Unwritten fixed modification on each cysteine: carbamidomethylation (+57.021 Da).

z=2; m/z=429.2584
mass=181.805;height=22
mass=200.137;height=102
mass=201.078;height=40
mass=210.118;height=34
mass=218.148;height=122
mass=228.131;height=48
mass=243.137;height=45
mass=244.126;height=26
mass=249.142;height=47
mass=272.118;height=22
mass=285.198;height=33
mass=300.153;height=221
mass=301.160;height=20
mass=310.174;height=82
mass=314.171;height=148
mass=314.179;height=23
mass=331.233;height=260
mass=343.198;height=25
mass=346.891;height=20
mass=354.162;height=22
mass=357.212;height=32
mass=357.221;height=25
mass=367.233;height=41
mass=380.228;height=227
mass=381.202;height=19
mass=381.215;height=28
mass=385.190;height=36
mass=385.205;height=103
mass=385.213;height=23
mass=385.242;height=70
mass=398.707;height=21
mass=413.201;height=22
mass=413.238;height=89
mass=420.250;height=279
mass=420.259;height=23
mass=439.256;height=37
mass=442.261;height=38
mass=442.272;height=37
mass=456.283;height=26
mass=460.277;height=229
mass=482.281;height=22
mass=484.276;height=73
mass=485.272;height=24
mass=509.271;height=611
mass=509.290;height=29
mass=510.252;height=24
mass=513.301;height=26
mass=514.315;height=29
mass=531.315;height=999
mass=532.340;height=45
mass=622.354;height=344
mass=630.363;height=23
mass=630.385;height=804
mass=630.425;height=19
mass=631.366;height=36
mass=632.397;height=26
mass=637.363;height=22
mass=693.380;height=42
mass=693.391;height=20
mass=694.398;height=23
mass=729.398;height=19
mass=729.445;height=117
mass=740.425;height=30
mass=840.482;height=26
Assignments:
- 218.148: y2 +AK
- 331.233: y3 +L
- 460.277: y4 +E
- 531.315: y5 +A
- 630.385: y6 +V
- 729.445: y7 +V
- 228.131: b2 +QV
- 442.261: y4-H2O
- 513.301: y5-H2O
- 310.174: b3-NH3
- 380.228: b4-H2O
- 381.215: b4-NH3
- 509.271: b5-H2O
- 510.252: b5-NH3
- 622.354: b6-H2O
- 693.391: b7-H2O
- 200.137: a2
- 420.250: prec-H2O^2
- 300.153: VAE internal
- 314.171: AEL internal
- 385.205: AELA internal
- 413.238: VAEL internal
Proposed peptide: QVVAELAK
Estimated confidence: 99%
Formula: C38H68N10O12 | Intensity explained: 79% | From protein: 3-isopropylmalate dehydratase large subunit (NEF87_000074, A0ABY6HMI2) | Measured neutral mass: 856.502 Da | Order not fixed by the main ion series: A7-K8

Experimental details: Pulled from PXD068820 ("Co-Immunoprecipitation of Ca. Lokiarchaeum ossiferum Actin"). Sample organism: Candidatus Lokiarchaeum ossiferum. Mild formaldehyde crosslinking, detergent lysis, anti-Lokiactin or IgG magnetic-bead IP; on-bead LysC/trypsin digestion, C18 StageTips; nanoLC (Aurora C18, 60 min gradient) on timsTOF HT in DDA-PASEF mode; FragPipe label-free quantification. Proteins were subjected to digestion with trypsin. Data acquired on timsTOF HT.